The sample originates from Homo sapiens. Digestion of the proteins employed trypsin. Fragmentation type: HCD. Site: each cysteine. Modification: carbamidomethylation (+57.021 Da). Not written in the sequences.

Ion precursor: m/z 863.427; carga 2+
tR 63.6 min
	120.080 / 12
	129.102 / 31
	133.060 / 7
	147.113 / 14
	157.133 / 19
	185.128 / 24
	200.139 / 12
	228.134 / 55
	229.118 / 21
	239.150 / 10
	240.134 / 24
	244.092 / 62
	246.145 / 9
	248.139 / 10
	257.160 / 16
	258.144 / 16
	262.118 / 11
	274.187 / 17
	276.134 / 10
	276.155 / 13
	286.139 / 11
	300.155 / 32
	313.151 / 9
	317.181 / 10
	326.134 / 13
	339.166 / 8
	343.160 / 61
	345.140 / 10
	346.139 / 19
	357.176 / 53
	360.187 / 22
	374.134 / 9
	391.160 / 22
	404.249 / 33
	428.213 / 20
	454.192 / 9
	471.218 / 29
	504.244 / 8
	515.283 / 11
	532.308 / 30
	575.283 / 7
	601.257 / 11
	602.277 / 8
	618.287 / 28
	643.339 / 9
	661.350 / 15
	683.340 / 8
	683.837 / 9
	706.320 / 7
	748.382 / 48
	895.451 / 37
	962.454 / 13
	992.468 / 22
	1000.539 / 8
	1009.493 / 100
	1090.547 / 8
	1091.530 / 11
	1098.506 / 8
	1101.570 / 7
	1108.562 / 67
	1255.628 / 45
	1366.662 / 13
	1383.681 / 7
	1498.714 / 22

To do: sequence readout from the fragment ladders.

The precursor sits at m/z 863.427 with charge 2+, so the neutral mass is 1724.839 Da.

With water plus a proton (19.018) as the starting point, the y ladder from the C-terminus reads:
y1 147.113: +128.095 = K
y2 276.155: +129.042 = E
y3 404.249: +128.094 = K
y4 532.308: +128.059 = Q
y5 661.350: +129.042 = E
y6 748.382: +87.032 = S
y7 895.451: +147.069 = F
y8 1009.493: +114.042 = N
y9 1108.562: +99.069 = V
y10 1255.628: +147.066 = F
y11 1383.681: +128.053 = Q
y12 1498.714: +115.033 = D
From the last y ion to the whole peptide (MH+): 227.13 = possibly A + R, or L/I + N, or Q + V (order not shown)

Beginning at a proton (1.007), read the b ions from the N-terminus:
b2 228.134: +227.127 = possibly A + R, or L/I + N, or Q + V (order not shown)
b3 343.160: +115.026 = D
b4 471.218: +128.058 = Q
b5 618.287: +147.069 = F

Reading, N- to C-terminus: [227.127]DQFVNFSEQKEK (unresolved stretches are given as masses).

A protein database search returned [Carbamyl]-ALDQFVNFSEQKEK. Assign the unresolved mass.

227.127: [Carbamyl]-AL, 227.127 by calculation
The whole peptide comes to 1724.837 Da, against 1724.839 measured.

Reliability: 99%
Marked peaks: 120.080 immonium F, 129.102 y1-H2O, 147.113 y1, 200.139 a2, 228.134 b2, 229.118 internal LD, 244.092 internal DQ, 248.139 internal QF-CO, 257.160 internal QK, 258.144 y2-H2O, 262.118 internal NF, 276.134 internal QF, 276.155 y2, 343.160 b3, 345.140 internal SEQ, 357.176 internal LDQ, 391.160 internal DQF, 404.249 y3, 454.192 b4-NH3, 471.218 b4, 504.244 internal LDQF, 515.283 y4-NH3, 532.308 y4, 601.257 b5-NH3, 618.287 b5, 643.339 y5-H2O, 661.350 y5, 683.340 y11-H2O^2, 683.837 y11-NH3^2, 748.382 y6, 895.451 y7, 992.468 y8-NH3, 1009.493 y8, 1090.547 y9-H2O, 1091.530 y9-NH3, 1108.562 y9, 1255.628 y10, 1366.662 y11-NH3, 1383.681 y11, 1498.714 y12